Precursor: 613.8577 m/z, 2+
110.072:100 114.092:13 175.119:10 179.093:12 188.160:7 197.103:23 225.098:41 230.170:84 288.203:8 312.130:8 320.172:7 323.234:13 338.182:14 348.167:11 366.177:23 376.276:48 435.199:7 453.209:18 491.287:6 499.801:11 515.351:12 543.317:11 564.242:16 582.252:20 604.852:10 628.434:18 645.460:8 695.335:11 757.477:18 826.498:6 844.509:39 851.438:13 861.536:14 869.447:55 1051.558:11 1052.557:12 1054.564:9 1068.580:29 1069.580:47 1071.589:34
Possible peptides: {"[+42.0106]-VSHSELRK[+229.1629]": "very high, 99%"}
PTMs: acetylation on the N-terminus and a TMT 6/10/11-plex tag on K8
Formula: C50[13C]4H92N15[15N]O16
Monoisotopic mass: 1225.6982 Da
Error: +2.2 ppm
Matched intensity: 69%
Bonds covered: 7 of 7
From protein: Phosphoserine phosphatase (PSPH, P78330)
Species: Homo sapiens
Measured neutral mass: 1225.701 Da
Order not shown by the fragments: none
What each peak is: imm H at 110.072, a1 at 114.092, internal SH-28 at 197.103, internal SH at 225.098, intact tag at 230.170, internal SHS at 312.130, a3 at 338.182, b3 at 366.177, y1 at 376.276, b4-18 at 435.199, b4 at 453.209, y6-17^2+ at 491.287, y6^2+ at 499.801, y2-17 at 515.351, y7^2+ at 543.317, b5-18 at 564.242, b5 at 582.252, p-18^2+ at 604.852, y3-17 at 628.434, y3 at 645.460, b6 at 695.335, y4-17 at 757.477, y5-17 at 844.509, b7 at 851.438, y5 at 861.536

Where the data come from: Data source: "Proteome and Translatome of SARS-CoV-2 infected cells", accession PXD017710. Sample from Homo sapiens. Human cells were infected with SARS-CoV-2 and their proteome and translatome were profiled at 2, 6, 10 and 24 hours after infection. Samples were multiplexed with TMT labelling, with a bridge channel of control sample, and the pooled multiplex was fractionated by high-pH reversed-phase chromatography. Experimental condition: run type: fraction series; material: cells; fraction: 3. Proteins were digested with trypsin. Which instrument and fragmentation? Q Exactive HF and HCD.